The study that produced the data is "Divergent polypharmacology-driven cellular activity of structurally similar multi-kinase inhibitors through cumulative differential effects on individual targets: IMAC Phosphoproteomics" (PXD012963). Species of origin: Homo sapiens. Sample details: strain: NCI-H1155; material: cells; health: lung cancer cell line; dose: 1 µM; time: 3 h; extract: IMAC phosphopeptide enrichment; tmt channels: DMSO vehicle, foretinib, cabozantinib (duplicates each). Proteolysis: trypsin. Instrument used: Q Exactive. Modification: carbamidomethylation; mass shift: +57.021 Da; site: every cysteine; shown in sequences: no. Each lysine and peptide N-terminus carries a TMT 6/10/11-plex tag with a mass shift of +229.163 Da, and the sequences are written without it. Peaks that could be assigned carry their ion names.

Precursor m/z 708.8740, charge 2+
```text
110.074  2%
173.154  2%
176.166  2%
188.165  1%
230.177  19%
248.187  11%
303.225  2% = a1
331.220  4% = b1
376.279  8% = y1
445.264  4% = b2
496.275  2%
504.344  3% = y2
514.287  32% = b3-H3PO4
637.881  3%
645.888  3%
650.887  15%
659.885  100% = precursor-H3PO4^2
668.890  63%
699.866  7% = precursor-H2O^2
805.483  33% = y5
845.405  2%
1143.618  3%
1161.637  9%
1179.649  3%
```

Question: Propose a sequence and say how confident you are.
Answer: TNS[+79.9663]PGFQK (very strong, 99%)

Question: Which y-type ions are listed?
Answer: y1, y2 and y5.

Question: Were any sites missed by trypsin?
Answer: Zero missed sites.